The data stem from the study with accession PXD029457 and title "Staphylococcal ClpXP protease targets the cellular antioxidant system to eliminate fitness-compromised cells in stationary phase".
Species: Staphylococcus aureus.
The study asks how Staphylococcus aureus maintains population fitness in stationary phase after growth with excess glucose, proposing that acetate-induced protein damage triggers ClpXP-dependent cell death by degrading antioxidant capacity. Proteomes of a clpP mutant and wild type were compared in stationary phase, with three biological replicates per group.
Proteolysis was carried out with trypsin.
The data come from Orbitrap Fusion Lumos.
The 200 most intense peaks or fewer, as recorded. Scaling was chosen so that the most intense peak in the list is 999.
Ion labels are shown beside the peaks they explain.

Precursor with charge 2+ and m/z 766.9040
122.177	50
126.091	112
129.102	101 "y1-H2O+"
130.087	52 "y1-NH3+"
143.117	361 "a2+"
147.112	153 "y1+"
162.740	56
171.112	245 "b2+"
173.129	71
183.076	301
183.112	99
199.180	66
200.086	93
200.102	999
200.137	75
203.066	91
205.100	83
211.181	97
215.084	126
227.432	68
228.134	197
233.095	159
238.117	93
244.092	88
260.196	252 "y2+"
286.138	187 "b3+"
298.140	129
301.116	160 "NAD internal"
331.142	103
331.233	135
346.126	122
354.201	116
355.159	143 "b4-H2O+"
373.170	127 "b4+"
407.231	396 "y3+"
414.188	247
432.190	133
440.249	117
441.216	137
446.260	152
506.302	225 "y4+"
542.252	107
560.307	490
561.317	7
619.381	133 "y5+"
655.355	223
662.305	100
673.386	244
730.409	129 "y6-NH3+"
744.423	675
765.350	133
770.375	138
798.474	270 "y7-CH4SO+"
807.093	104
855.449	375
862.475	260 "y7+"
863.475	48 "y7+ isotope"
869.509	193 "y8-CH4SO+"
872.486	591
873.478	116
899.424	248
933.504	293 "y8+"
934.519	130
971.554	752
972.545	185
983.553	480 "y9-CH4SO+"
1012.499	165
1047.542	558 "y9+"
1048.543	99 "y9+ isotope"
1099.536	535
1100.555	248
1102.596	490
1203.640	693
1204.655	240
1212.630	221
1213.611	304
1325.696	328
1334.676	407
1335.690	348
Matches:
1) GLDSLNADQLVM[Oxidation]LK (confidence 0.99)
PTMs: oxidation on M12
Elemental formula: C65H113N17O23S
Explained intensity: 27%
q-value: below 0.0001
From protein: Fructose-bisphosphate aldolase class 1 (fda, P67472)
Location: 199-212
Precursor neutral mass: 1531.793 Da
Stretches of unproven order: G1-L2, D8-Q9